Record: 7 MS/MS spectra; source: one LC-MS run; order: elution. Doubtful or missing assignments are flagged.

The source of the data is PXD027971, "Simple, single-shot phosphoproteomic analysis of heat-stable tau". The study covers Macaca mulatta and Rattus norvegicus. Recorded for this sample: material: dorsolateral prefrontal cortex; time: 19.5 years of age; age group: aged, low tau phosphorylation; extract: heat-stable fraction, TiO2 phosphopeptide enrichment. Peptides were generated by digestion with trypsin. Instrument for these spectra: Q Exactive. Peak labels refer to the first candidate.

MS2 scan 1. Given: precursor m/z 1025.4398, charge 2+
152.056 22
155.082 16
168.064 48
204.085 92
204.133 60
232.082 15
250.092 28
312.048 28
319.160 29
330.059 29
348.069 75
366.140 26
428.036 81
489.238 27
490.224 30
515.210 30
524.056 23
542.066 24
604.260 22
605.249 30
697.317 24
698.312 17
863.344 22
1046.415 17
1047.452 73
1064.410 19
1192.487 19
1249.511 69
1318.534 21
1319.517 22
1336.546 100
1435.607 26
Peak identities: y2 +GK (204.13), y3 +N[Deamidated] (319.16), y5 +GN (490.22), y6 +N (604.26), b2 +GP (155.08), b6 (515.21), y11-17 (1046.42), y14-17 (1318.53), b8-18 (697.32)
Peptide call: GPSGTDTVSGQSNSGNNGNN[Deamidated]GK, highly likely

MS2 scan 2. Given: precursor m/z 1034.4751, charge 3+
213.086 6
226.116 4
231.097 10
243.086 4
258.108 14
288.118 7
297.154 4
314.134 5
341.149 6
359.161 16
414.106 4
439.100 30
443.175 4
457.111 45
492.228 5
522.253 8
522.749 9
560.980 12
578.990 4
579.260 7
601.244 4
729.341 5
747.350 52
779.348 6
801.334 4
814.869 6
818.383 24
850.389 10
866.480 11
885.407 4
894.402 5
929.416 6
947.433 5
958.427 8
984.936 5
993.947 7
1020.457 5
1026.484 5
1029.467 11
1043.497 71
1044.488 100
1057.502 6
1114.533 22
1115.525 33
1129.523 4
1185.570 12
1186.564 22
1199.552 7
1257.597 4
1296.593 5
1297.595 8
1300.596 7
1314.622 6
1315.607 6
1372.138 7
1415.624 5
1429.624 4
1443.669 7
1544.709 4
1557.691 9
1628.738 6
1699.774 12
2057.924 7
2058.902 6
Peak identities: y4 (492.23), y5 +S (579.26), y7 +PA (747.35), y8 +A (818.38), y9 +Q[Deamidated] (947.43), y10 +P (1044.49), y10(2+) (522.75), y11 +A (1115.53), y12 +A (1186.56), y13 +Q (1314.62), y14 +E (1443.67), y15 +T (1544.71), y27(2+) (1372.14), b3 +AGE (258.11), b4 +T (359.16), b8 (801.33), b9 +K (929.42), b10 +K (1057.50), b11 +G (1114.53), b13 +EG (1300.60), b14 +D (1415.62), b16 +AA (1557.69), b16(2+) (779.35), b18(2+) +TE (894.40), b19(2+) +Q (958.43), b20(2+) +A (993.95), b21 +A (2057.92), b21(2+) (1029.47), y7-18 (729.34), y10-18 (1026.48), y13-18 (1296.59), y13-17 (1297.60), b4-18 (341.15), b18-18(2+) (885.41), b20-18(2+) (984.94), b21-18(2+) (1020.46), int(ET-18) (213.09), int(ET) (231.10), int(GET) (288.12), int(PSE) (314.13), int(PSEE) (443.18), int(PASSEE) (601.24)
Peptide call: AGETPSEEKKGEGDAATEQAAPQ[Deamidated]APASSEEK, almost certain

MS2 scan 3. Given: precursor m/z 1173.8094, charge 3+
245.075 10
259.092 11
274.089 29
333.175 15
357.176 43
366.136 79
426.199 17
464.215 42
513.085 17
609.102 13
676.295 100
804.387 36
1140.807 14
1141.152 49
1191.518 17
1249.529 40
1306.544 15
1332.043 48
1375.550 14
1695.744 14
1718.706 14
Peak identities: y3 +EGK (333.18), y4 +M (464.22), y6 +PD (676.30), y7 +K (804.39), y10 +EEE (1191.52), y11 +D (1306.54), b3 +NLE (357.18), y12-98 (1375.55), y24-98(2+) (1332.04), b4-18 (426.20), precursor-98(3+) (1140.81), int(ED) (245.08), int(EE) (259.09)
Peptide call: NLESEGKPEDEGSTEDEAKS[Phospho]DEEEKPDMEGK isolated at M+1, less likely; NLESEGKPEDEGS[Phospho]TEDEAKSDEEEKPDMEGK isolated at M+1, less likely; NLESEGKPEDEGST[Phospho]EDEAKSDEEEKPDMEGK isolated at M+1, less likely

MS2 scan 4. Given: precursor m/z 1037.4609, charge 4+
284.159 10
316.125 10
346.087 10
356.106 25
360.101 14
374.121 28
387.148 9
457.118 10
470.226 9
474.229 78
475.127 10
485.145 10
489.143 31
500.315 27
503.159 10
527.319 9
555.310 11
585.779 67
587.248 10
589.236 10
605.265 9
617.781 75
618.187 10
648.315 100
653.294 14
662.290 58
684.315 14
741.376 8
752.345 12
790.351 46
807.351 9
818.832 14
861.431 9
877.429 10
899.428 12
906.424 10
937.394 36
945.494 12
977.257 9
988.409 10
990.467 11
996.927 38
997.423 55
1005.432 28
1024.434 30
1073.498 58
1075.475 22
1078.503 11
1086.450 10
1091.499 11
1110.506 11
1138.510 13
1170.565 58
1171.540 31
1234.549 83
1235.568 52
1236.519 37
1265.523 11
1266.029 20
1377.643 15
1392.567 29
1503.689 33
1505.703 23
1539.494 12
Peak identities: y6 (648.32), y8 +NV (861.43), y9 +E (990.47), y11 +PM[Oxidation] (1234.55), y11(2+) (617.78), y12(2+) +A (653.29), y14 +PT (1503.69), y14(2+) (752.35), b9 (937.39), b10 +S (1024.43), b12 +PD (1236.52), b23(2+) (1265.52), y10-64 (1073.50), y11-64(2+) (585.78), b14-98 (1392.57), int(VPS) (284.16), int(EEQ) (387.15), int(PM[Oxidation]ENV) (587.25), b23(2+) isotope (1266.03)
Peptide call: SVYSDRGGDSPDSS[Phospho]PEEQKSVIEIPTAPM[Oxidation]ENVPSTESK isolated at M+1, about even; SVYSDRGGDSPDSSPEEQKS[Phospho]VIEIPTAPM[Oxidation]ENVPSTESK isolated at M+1, less likely; SVYSDRGGDSPDS[Phospho]SPEEQKSVIEIPTAPM[Oxidation]ENVPSTESK isolated at M+1, less likely; SVYSDRGGDSPDSSPEEQ[Deamidated]KS[Phospho]VIEIPTAPM[Oxidation]ENVPSTESK, less likely

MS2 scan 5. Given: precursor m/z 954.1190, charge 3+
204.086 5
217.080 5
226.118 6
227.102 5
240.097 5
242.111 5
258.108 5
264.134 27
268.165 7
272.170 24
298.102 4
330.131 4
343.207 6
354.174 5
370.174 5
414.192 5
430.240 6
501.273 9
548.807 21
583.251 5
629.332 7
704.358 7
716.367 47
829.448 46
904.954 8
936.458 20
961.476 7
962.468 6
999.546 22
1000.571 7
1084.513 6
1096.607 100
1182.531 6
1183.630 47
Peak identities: no ion series assigned
Peptide call: no peptide assigned

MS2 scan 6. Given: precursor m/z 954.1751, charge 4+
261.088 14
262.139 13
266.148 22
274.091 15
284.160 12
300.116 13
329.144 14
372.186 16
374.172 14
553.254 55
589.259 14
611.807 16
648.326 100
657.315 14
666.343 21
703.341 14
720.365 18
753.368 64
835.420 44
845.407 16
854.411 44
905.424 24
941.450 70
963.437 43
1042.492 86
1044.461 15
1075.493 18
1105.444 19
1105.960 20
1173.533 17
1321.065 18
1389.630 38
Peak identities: y2 +DK (262.14), y4 +YQ (553.25), y5 +L (666.34), y6 +S (753.37), y7 +T (854.41), y8 +S (941.45), y9 +T (1042.49), y10 +M (1173.53), y12 +SE (1389.63), y28(3+) (1075.49), b6 (589.26), y3-18 (372.19), y5-18 (648.33), b10-18 (1044.46), b20-18(2+) (1105.44), b20-17(2+) (1105.96), int(EM) (261.09), int(PVS-18) (266.15), int(PVS) (284.16), int(SPD) (300.12)
Peptide call: GAESPFEEKSEKQSSPDQVS[Phospho]PVSEMTSTSLYQDK isolated at M+1, less likely; GAESPFEEKSEKQSS[Phospho]PDQVSPVSEMTSTSLYQDK isolated at M+1, less likely; GAESPFEEKSEKQS[Phospho]SPDQVSPVSEMTSTSLYQDK isolated at M+1, less likely; GAESPFEEKS[Phospho]EKQSSPDQVSPVSEMTSTSLYQDK isolated at M+1, less likely

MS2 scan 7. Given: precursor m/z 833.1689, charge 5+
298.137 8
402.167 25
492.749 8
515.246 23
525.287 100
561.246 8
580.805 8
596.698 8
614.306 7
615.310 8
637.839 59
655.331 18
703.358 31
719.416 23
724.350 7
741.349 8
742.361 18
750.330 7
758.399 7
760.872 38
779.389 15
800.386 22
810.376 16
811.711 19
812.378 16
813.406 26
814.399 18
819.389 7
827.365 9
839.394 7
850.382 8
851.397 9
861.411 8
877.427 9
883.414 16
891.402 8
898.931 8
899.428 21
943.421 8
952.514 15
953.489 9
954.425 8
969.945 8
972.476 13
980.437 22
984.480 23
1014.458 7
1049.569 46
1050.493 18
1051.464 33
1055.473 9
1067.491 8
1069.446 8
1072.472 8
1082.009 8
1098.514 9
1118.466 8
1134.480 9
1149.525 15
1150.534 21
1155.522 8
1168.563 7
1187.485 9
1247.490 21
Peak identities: y8 (952.51), y9 +P (1049.57), y9(2+) (525.29), y11(2+) +PQ (637.84), y12(2+) +M (703.36), y13(2+) +D (760.87), y15(2+) +EF (898.93), b7 (655.33), b8 +S (742.36), b9 +A (813.41), b12 +SGD (1072.47), b13 +D (1187.49), b22(2+) (1118.47), b24(2+) +EE (1247.49), y10-17(2+) (580.81), y16-18(2+) (954.43), b8-18 (724.35), b10-17 (883.41), b12-17 (1055.47), b22-98(2+) (1069.45), y15(2+) isotope (899.43)
Peptide call: GSGEKPVSASGDDTESLHS[Phospho]QGEEEFDMPQPPHGHVLHR isolated at M+1, less likely; GSGEKPVSASGDDTES[Phospho]LHSQGEEEFDMPQPPHGHVLHR isolated at M+1, less likely; GSGEKPVSASGDDT[Phospho]ESLHSQGEEEFDMPQPPHGHVLHR isolated at M+1, less likely; GSGEKPVSAS[Phospho]GDDTESLHSQGEEEFDMPQPPHGHVLHR isolated at M+1, less likely